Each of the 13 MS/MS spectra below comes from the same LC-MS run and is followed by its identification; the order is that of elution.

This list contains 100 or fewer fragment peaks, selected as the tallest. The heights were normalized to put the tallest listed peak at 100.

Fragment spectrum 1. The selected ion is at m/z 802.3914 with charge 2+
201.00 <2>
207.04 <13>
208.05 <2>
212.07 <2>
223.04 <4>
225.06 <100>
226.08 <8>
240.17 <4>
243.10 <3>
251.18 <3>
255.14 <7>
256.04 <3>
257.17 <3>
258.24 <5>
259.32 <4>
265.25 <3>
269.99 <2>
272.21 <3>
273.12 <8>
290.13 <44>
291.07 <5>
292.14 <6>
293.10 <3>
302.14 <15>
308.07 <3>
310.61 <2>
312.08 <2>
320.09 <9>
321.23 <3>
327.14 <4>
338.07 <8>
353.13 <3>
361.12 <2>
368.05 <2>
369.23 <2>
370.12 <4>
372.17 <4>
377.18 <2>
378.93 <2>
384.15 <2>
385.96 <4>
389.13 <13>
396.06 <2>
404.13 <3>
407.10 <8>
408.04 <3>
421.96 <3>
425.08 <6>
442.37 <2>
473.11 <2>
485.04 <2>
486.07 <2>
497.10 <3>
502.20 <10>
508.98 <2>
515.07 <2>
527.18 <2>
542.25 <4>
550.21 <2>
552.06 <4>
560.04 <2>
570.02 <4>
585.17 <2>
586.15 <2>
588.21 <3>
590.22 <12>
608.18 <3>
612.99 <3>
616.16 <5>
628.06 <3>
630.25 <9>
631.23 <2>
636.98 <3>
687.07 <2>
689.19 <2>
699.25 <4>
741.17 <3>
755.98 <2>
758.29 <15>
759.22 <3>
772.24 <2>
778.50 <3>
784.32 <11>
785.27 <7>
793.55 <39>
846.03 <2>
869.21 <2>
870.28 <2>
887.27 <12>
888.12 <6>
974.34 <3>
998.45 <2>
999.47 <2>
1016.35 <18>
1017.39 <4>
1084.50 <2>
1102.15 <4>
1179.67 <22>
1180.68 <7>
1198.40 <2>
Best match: HSLSYEEQQLVDR (99%)
Theoretical neutral mass: 1602.7638 Da
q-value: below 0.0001
Protein's organism: Bacillus subtilis
Peak identities:
ion	m/z
b2-H2O	207.04
b2	225.06
y2-NH3	273.12
y2	290.13
b3-H2O	320.09
b3	338.07
y3	389.13
b4-H2O	407.10
b4-H2O 13C	408.04
b4	425.08
y4	502.20
b5	588.21
y9++	590.22
y5	630.25
y5 13C	631.23
b6-H2O	699.25
y6	758.29
y6 13C	759.22
prec-H2O++	793.55
y7	887.27
y7 13C	888.12
b8	974.34
y8-H2O	998.45
y8	1016.35
y8 13C	1017.39
y9	1179.67
y9 13C	1180.68
b10-NH3	1198.40

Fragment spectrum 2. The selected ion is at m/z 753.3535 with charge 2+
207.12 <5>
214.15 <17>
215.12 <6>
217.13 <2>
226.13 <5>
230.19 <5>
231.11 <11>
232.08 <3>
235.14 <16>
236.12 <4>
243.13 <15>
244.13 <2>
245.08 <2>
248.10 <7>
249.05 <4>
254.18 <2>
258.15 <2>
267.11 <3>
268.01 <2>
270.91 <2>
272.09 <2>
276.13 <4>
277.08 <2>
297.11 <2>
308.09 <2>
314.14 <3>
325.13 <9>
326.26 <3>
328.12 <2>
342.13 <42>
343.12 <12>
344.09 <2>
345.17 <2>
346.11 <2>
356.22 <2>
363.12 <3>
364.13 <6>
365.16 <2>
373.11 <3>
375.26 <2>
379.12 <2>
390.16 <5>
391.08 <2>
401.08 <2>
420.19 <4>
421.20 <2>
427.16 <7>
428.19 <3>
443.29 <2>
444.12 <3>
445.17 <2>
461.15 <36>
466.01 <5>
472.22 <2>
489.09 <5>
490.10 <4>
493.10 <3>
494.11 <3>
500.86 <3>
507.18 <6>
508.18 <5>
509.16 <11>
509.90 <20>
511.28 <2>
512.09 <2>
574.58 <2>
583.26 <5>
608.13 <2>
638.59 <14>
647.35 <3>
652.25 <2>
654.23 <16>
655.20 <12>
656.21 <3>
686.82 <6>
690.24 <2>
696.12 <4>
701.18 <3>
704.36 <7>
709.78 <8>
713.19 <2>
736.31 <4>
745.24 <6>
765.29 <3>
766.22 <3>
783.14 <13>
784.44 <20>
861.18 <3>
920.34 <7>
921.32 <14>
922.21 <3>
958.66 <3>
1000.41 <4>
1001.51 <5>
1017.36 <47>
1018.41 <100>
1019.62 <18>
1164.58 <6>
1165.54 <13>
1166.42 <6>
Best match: VNQFPHEFSGGMR (99%)
Theoretical neutral mass: 1504.6881 Da
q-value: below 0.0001
Protein's organism: Bacillus subtilis
Peak identities:
ion	m/z
b2	214.15
a3	314.14
b3-NH3	325.13
b3	342.13
y3	363.12
y4	420.19
a4 or y8++	461.15
b4-NH3	472.22
y5	507.18
y9++	509.16
y6	654.23
y7-H2O	765.29
y7	783.14
y8	920.34
y9-NH3	1000.41
y9	1017.36

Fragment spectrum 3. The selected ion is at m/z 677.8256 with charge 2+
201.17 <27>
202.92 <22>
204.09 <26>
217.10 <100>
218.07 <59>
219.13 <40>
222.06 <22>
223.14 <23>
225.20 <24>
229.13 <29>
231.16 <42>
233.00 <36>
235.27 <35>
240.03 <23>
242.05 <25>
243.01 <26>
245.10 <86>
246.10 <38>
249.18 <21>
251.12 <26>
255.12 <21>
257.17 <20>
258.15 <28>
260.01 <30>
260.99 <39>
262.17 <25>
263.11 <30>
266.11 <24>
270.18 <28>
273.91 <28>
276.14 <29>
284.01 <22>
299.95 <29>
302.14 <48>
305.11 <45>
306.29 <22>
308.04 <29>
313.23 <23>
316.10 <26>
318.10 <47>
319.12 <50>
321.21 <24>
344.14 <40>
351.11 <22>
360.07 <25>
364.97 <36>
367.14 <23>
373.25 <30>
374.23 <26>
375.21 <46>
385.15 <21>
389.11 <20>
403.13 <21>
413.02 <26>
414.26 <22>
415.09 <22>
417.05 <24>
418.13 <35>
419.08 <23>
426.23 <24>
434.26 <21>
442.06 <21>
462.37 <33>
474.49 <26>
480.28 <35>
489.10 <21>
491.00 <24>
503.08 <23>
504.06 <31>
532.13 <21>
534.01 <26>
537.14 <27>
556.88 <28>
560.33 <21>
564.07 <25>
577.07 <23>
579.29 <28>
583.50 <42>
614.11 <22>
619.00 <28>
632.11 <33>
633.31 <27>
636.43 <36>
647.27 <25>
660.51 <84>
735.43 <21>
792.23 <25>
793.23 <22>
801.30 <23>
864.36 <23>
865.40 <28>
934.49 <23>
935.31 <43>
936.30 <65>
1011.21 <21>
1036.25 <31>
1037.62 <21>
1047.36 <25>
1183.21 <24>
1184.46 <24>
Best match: M[Oxidation]C[Carbamidomethyl]GPTGVGVLYGK (90%)
Theoretical neutral mass: 1353.6421 Da
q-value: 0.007
Protein's organism: Bacillus subtilis
Peak identities:
ion	m/z
y2	204.09
b2	308.04
b3	364.97
y3	367.14
a4	434.26
b4 or y4-H2O	462.37
y4	480.28
y5	579.29
y6	636.43
y7	735.43

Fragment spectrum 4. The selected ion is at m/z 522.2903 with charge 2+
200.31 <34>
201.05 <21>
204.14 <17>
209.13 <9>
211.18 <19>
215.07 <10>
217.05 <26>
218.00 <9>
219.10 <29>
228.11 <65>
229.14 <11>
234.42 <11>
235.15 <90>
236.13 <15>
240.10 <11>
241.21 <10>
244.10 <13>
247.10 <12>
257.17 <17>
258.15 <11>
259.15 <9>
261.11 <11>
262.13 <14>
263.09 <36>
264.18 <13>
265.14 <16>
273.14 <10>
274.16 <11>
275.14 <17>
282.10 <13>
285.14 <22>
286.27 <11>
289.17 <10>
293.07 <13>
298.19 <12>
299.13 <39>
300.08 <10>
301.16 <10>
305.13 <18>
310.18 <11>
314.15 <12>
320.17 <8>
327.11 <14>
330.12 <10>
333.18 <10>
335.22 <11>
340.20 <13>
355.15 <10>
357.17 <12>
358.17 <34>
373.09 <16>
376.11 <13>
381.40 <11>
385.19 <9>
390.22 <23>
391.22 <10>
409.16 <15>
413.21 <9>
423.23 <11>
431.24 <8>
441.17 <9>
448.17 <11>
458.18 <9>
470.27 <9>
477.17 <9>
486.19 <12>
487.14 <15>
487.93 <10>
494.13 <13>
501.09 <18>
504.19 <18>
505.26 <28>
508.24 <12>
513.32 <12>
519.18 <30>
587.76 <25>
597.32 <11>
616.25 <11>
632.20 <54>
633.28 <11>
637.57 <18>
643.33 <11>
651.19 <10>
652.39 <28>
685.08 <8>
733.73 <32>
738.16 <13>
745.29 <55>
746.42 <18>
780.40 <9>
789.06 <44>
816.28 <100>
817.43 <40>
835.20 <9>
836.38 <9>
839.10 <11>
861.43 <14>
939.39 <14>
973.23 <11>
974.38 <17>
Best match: NLALLENEK (95%)
Theoretical neutral mass: 1042.5659 Da
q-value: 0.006
Protein's organism: Bacillus subtilis
Peak identities:
ion	m/z
a2	200.31
b2	228.11
b3-NH3	282.10
b3	299.13
y3	390.22
b5-NH3	508.24
prec-H2O++	513.32
y4	519.18
y5	632.20
y5 13C	633.28
y6	745.29
y6 13C	746.42
y7	816.28
y7 13C	817.43

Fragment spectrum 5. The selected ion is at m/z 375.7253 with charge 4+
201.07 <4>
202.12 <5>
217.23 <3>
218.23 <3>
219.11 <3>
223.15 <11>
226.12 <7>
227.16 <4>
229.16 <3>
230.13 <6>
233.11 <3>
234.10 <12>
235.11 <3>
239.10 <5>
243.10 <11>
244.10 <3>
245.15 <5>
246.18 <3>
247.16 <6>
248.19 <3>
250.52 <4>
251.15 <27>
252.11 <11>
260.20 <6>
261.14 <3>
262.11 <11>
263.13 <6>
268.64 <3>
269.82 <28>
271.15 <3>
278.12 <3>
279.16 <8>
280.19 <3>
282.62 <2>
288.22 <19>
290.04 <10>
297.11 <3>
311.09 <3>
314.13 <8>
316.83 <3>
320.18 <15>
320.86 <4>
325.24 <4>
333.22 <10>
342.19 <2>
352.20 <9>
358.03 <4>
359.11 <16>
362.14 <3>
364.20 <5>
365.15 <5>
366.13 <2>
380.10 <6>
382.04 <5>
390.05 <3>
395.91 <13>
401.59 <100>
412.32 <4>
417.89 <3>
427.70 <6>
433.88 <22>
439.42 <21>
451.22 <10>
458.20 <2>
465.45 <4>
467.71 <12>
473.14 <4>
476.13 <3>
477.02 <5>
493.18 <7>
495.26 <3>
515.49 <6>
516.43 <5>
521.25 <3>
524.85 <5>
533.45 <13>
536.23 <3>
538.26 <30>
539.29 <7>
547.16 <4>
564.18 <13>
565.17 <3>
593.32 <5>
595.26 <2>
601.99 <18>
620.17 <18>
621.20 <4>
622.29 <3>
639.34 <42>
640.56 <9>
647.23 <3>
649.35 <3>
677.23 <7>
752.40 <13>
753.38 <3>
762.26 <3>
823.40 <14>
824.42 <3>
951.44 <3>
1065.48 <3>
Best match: ALLHNQAITHLLR (99%)
Theoretical neutral mass: 1498.8732 Da
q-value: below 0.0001
Protein's organism: Bacillus subtilis
Peak identities:
ion	m/z
y4++	269.82
y2-NH3	271.15
y2	288.22
y5++	320.18
y10+++	401.59
y11+++	439.42
y8-NH3++ or y8-H2O++	467.71
y9++	533.45
y4	538.26
y4 13C	539.29
y10++	601.99
y5	639.34
b6	677.23
y6	752.40
y6 13C	753.38
y7	823.40
y7 13C	824.42
y8	951.44
y9	1065.48

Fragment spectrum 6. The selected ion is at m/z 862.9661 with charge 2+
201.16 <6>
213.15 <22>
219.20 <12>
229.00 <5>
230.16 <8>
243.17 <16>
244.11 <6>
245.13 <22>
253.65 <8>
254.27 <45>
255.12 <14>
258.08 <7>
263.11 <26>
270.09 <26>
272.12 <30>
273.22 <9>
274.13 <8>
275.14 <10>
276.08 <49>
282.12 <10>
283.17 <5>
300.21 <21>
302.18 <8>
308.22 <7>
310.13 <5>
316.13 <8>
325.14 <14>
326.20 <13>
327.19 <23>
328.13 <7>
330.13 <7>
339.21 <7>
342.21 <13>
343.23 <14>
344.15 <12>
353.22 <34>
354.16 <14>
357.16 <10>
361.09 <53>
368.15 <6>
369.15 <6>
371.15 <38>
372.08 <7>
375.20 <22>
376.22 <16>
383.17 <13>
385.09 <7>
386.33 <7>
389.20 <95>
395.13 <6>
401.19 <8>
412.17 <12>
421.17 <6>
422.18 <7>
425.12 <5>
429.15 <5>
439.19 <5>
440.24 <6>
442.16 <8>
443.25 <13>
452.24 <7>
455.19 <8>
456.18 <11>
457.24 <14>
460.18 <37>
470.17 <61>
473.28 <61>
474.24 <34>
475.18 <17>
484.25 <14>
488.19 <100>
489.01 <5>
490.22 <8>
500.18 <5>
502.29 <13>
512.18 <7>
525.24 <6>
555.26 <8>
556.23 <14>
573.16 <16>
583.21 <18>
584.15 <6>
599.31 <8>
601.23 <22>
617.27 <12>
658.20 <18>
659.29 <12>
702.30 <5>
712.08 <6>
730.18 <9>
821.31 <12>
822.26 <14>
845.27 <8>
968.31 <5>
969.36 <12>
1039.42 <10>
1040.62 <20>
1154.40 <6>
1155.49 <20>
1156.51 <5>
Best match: ALSVLSDAFYGQPTKK (99%)
Theoretical neutral mass: 1723.9145 Da
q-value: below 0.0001
Protein's organism: Bacillus subtilis
Peak identities:
ion	m/z
y2-NH3	258.08
b3	272.12
y2	275.14
a4	343.23
b4-H2O	353.22
b4	371.15
b4 13C	372.08
y3	376.22
y4-H2O	455.19
y4-NH3 or a5	456.18
y4	473.28
b5	484.25
y5	601.23
y6 or a7	658.20
y7	821.31
y9	1039.42

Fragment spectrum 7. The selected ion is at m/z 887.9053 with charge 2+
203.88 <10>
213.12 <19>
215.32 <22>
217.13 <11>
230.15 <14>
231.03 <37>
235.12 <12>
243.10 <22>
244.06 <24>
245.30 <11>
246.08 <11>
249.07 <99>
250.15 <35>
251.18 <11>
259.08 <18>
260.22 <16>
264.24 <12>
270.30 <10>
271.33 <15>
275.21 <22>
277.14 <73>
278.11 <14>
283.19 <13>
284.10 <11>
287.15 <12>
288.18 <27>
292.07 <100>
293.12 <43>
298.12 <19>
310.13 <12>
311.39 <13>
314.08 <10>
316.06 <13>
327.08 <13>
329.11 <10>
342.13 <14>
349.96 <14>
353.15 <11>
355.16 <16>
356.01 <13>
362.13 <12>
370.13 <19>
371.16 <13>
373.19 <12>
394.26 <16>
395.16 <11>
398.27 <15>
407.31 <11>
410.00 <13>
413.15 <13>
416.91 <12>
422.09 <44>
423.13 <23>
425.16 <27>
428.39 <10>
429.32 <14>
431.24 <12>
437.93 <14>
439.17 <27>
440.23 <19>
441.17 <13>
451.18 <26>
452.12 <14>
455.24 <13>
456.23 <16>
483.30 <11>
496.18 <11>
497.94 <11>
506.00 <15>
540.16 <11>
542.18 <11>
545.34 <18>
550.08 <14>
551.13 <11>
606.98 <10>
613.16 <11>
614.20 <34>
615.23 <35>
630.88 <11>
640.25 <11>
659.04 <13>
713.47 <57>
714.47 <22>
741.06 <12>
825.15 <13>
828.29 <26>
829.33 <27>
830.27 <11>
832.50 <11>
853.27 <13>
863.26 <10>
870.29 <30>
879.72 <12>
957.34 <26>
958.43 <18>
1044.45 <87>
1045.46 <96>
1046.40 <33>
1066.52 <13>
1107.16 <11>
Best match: EFYQYSEDVYYIR (99%)
Theoretical neutral mass: 1773.7886 Da
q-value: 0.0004
Protein's organism: Bacillus subtilis
Peak identities:
ion	m/z
a2	249.07
b2-H2O	259.08
b2	277.14
y2	288.18
b3-H2O	422.09
y3	451.18
a4	540.16
b4-H2O	550.08
y4	614.20
y5	713.47
y5 13C	714.47
y6	828.29
y7	957.34
y7 13C	958.43
y8	1044.45

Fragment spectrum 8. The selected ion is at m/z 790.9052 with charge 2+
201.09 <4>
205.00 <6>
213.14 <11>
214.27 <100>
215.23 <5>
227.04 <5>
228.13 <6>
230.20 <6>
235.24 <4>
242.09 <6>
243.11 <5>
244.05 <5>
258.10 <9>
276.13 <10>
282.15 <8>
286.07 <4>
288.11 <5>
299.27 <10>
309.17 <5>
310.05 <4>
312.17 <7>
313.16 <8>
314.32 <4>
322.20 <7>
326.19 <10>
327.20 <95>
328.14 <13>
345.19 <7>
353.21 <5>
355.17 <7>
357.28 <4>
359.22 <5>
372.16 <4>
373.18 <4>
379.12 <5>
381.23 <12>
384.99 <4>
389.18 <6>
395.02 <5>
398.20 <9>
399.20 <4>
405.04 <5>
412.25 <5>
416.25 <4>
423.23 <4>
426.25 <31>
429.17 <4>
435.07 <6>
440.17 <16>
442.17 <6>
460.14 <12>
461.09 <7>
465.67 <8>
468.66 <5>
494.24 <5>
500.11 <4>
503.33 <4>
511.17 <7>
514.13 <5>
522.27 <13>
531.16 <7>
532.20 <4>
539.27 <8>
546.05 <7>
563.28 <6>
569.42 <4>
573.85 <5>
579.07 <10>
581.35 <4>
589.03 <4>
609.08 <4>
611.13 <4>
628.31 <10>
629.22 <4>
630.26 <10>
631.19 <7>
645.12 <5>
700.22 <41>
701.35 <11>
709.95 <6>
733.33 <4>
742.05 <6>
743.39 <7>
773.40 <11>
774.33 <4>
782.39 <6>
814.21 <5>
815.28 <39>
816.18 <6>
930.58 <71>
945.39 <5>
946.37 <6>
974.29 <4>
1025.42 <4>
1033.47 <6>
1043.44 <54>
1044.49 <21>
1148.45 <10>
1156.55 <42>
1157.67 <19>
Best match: FGTQDSMALGIALEK (90%)
Theoretical neutral mass: 1579.7916 Da
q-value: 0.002
Protein's organism: Bacillus subtilis
Peak identities:
ion	m/z
b2	205.00
y2-H2O	258.10
y2	276.13
b3-H2O	288.11
y3	389.18
b4-H2O	416.25
y4-H2O	442.17
y4	460.14
b5-H2O	531.16
y6	630.26
y7	743.39
y9	945.39

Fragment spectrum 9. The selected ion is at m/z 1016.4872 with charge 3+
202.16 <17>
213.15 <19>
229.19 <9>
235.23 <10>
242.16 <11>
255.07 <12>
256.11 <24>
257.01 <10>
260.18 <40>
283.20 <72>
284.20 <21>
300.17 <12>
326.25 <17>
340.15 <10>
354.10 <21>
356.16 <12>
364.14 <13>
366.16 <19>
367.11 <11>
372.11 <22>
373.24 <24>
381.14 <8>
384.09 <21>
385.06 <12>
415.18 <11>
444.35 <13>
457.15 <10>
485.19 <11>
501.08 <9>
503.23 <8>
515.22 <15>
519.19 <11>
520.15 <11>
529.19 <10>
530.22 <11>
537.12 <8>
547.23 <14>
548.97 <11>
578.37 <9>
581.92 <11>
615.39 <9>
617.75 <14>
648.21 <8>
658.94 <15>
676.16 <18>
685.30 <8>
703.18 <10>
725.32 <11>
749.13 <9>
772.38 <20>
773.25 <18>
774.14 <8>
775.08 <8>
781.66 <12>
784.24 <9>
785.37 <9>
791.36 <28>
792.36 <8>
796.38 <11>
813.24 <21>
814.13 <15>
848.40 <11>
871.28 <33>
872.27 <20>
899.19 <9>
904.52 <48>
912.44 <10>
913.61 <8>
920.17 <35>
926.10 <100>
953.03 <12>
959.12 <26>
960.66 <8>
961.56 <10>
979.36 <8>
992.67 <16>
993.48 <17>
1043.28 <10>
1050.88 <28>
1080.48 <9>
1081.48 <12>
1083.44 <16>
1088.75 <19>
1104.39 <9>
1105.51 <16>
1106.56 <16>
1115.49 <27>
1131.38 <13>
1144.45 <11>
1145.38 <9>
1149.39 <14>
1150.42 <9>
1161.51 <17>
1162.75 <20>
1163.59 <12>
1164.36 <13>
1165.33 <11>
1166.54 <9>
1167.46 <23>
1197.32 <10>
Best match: SSVPGQTYEDGWDGTSM[Oxidation]AGPHVSAVAALLK (90%)
Theoretical neutral mass: 3046.4342 Da
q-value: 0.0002
Protein's organism: Bacillus subtilis
Peak identities:
ion	m/z
b3-H2O	256.11
y2	260.18
y3	373.24
y4	444.35
y5	515.22
y7	685.30
y8	772.38
y18++ or y9	871.28
y20++	992.67
y12	1162.75
y12 13C	1163.59

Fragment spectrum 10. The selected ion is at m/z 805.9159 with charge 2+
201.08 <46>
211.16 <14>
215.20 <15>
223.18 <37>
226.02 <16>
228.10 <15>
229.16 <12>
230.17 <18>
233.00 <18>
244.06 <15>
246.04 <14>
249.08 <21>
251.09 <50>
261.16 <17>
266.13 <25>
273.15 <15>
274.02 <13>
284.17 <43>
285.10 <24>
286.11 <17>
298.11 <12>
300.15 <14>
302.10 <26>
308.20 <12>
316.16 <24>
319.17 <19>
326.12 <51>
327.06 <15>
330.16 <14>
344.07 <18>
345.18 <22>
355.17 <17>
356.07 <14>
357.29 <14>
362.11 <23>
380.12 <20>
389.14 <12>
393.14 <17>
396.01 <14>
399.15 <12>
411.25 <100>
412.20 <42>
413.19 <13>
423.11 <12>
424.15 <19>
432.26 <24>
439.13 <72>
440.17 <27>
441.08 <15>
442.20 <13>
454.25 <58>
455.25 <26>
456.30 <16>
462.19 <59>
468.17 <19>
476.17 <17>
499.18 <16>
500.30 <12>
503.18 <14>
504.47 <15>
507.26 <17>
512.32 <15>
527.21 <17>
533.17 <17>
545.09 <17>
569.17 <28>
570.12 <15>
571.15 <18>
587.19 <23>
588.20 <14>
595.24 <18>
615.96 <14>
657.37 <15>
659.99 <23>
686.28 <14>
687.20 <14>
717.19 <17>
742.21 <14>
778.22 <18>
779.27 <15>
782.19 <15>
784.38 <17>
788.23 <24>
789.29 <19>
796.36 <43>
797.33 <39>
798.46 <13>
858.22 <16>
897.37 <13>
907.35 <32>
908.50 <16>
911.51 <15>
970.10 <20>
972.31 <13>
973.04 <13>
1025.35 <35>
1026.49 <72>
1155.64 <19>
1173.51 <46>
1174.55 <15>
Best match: [Gln->pyro-Glu]-QVDIFTQNIDGLHK (99%)
Theoretical neutral mass: 1609.8100 Da
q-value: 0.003
Protein's organism: Bacillus subtilis
Peak identities:
ion	m/z
b2	211.16
y2-H2O	266.13
y2	284.17
a3	298.11
b3-H2O	308.20
b3	326.12
a4	411.25
b4	439.13
b4 13C	440.17
y4	454.25
y5 or b5-NH3	569.17
b6	687.20
y7	796.36
y9	1025.35

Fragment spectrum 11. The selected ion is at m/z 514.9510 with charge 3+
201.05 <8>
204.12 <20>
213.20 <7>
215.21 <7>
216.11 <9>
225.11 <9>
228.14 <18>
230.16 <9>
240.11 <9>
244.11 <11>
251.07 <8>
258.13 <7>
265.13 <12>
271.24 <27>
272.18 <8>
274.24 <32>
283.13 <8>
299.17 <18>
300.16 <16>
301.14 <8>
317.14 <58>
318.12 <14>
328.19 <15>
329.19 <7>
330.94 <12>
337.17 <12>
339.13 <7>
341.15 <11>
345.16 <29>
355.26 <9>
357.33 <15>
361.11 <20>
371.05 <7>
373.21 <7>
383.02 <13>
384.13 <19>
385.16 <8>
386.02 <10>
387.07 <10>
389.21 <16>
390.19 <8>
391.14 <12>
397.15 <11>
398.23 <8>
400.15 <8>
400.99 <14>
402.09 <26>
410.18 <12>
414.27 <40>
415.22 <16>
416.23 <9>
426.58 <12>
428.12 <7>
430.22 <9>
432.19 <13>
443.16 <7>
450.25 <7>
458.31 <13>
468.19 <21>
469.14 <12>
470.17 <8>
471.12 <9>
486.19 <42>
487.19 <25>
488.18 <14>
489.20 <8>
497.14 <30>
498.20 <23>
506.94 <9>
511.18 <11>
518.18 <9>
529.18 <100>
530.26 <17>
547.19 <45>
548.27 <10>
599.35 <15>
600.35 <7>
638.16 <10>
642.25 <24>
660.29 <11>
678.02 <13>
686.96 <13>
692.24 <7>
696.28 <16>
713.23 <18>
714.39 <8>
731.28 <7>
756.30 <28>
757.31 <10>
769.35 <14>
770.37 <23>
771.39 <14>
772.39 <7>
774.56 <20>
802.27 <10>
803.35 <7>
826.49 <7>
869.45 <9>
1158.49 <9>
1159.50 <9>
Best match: GLPVMSAINLPAMTK (99%)
Theoretical neutral mass: 1541.8310 Da
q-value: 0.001
Protein's organism: Bacillus subtilis
Peak identities:
ion	m/z
a3	240.11
y5++	274.24
a4	339.13
y3-H2O	361.11
y4-H2O	432.19
y4	450.25
y5-H2O	529.18
y5-H2O 13C	530.26
y5	547.19
y5 13C	548.27
y6	660.29
y13++	686.96
b8	769.35

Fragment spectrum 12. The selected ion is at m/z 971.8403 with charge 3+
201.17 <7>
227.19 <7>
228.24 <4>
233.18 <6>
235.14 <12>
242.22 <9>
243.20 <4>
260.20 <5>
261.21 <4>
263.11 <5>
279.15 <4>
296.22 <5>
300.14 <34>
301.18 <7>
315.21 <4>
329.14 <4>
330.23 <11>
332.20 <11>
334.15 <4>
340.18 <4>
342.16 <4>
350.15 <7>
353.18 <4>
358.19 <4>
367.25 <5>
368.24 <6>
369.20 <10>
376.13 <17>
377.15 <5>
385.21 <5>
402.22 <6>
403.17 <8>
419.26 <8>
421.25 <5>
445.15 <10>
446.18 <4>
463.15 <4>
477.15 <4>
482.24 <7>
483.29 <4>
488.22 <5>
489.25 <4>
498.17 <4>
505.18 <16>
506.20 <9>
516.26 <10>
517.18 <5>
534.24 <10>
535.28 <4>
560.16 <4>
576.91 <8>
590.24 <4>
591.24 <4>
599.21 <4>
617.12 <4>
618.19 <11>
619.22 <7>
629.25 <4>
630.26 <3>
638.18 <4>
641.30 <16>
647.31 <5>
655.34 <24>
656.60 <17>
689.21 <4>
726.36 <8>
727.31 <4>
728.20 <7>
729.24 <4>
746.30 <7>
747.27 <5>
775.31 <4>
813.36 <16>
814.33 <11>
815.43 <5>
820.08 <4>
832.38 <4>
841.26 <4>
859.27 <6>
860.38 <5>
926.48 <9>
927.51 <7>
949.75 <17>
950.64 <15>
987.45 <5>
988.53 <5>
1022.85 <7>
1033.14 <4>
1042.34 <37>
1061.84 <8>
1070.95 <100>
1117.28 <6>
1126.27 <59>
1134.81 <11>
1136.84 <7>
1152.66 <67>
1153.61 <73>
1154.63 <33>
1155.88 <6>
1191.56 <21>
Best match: LADFSLQGPSPYDEIKPEISAPGVNIR (99%)
Theoretical neutral mass: 2912.4920 Da
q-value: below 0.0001
Protein's organism: Bacillus subtilis
Peak identities:
ion	m/z
b3	300.14
y3	402.22
b5-H2O	516.26
b5-H2O 13C	517.18
b5	534.24
b5 13C	535.28
y11++	576.91
b6	647.31
y6	655.34
y7	726.36
y7 13C	727.31
b7	775.31
y8	813.36
b8	832.38
y9	926.48
y17++	949.75
b19-H2O++ or b19-NH3++	1042.34
y11	1152.66

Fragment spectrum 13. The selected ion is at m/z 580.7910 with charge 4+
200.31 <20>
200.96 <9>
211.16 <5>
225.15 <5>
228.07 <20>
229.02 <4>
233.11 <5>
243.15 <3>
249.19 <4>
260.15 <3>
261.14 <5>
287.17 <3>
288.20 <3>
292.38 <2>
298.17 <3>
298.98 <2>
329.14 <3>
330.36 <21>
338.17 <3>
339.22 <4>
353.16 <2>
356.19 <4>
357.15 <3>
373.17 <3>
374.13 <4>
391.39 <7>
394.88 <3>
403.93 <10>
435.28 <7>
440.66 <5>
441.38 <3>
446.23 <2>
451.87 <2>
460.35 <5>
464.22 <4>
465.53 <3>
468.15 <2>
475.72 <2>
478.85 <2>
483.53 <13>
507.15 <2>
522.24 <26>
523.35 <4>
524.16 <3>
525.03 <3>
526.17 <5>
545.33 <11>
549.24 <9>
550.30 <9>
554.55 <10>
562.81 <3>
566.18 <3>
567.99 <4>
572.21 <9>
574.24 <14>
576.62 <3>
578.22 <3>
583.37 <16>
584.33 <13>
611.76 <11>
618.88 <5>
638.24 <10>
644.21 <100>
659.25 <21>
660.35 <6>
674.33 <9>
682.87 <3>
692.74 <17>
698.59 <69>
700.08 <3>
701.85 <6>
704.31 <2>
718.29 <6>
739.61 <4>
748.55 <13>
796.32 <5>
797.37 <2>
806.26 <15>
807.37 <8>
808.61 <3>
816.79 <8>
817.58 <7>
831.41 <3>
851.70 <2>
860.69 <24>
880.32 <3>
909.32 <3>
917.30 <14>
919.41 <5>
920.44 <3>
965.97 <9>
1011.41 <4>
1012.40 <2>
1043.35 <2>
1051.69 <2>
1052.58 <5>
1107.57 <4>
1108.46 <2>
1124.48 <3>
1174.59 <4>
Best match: NIYPLSHMQEGMLFHSFLR (99%)
Theoretical neutral mass: 2319.1293 Da
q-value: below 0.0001
Protein's organism: Bacillus subtilis
Peak identities:
ion	m/z
b2	228.07
y5++	330.36
y6++	403.93
y3	435.28
y4	522.24
y4 13C	523.35
y9-H2O++ or y13+++	545.33
y9++	554.55
y14+++	574.24
b5-H2O	583.37
y15+++	611.76
y16+++	644.21
y5	659.25
y5 13C	660.35
y17+++	698.59
y12++	748.55
y6	806.26
y14++	860.69
y15++	917.30
y7	919.41
y7 13C	920.44
y16++	965.97
y9	1107.57
y9 13C	1108.46

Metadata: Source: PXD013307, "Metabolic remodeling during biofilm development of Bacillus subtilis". The sample was obtained from Bacillus subtilis subsp. subtilis NCIB 3610 = ATCC 6051 = DSM 10. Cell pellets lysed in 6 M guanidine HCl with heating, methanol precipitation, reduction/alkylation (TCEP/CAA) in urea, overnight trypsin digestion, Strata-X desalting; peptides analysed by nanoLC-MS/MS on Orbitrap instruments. Sample details: strain: NCIB 3610; material: pellicle biofilm cells; time: 28 h. Proteolytic enzyme: trypsin. The fragmentation method was HCD. Low-resolution MS/MS; allow 0.5 m/z on fragment masses.